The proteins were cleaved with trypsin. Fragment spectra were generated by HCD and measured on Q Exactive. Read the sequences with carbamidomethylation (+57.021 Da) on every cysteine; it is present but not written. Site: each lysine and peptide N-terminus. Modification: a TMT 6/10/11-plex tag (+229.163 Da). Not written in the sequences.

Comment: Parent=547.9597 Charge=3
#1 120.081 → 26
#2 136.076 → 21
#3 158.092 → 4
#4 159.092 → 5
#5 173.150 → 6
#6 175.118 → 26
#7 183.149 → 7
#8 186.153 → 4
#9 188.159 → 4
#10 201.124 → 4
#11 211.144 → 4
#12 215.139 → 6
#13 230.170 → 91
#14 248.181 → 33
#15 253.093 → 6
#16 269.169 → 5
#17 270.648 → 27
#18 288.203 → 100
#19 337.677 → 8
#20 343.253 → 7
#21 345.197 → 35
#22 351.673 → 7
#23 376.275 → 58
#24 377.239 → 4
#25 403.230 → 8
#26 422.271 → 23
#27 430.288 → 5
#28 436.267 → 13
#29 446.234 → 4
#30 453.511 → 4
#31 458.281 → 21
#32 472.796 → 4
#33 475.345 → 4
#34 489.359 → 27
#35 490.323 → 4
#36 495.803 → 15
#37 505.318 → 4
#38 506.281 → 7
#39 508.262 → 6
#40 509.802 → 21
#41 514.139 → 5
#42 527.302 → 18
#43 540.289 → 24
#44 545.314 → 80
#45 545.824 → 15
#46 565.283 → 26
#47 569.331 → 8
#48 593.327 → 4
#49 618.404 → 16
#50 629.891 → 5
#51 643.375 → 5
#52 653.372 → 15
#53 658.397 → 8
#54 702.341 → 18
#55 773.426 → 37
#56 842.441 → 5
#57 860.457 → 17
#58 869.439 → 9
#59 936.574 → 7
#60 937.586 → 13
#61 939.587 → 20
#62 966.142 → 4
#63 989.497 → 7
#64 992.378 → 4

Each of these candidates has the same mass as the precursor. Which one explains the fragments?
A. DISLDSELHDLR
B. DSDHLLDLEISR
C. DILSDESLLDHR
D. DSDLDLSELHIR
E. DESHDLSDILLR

Option: A; peptide: DISLDSELHDLR.

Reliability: 0.99
What each peak is: {"y1": 175.118, "y2": 288.203, "y3": 403.230, "y4": 540.289, "y4(2+)": 270.648, "y5": 653.372, "y7": 869.439, "b1": 345.197, "b2": 458.281, "b3": 545.314, "b4": 658.397, "b5": 773.426, "b6": 860.457, "b7": 989.497, "y1-17": 158.092, "b3-18": 527.302, "b6-18": 842.441, "a2": 430.288, "internal IS": 201.124, "internal HD": 253.093, "cleaved tag": 230.170}